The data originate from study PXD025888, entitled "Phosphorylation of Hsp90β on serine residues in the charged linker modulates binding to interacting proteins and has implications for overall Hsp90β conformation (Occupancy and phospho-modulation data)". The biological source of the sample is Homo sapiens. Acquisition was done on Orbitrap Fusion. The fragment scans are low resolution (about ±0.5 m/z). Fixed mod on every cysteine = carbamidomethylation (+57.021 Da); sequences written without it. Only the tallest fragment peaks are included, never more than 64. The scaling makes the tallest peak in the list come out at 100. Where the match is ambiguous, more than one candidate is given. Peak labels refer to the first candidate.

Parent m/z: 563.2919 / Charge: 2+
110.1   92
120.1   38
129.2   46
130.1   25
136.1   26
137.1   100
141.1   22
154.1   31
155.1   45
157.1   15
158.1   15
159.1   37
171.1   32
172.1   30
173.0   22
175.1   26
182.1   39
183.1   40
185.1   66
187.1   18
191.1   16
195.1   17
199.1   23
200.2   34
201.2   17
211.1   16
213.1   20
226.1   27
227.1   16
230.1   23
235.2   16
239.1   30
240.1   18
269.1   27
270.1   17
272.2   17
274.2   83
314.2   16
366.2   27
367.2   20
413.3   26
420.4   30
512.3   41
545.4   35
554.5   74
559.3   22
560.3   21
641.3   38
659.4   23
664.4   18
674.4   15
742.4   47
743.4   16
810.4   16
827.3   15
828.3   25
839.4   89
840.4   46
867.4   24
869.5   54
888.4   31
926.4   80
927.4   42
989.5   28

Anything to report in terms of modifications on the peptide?
Yes. Reportable: a heavy SILAC label on R10.

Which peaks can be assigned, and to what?
185.1 → y1+
314.2 → y2+
413.3 → y3+
512.3 → y4+
641.3 → y5+
742.4 → y6+
839.4 → y7+
420.4 → y7++
926.4 → y8+
200.2 → b2+
182.1 → b2-H2O+
183.1 → b2-NH3+
269.1 → b3-H2O+
366.2 → b4-H2O+
554.5 → prec-H2O++
743.4 → y6+ iso1
840.4 → y7+ iso1
927.4 → y8+ iso1

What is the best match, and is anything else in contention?
QASPTEVVER[Label:13C(6)15N(4)] (prob. 99%)

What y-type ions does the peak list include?
y1, y2, y3, y4, y5, y6, y7 and y8.

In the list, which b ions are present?
b2.

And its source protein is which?
Pumilio homolog 2 (PUM2, Q8TB72), residues 180 to 189.

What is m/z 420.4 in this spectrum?
It is y7++ at m/z 420.4: the last 7 residues (PTEVVER), charge 2+.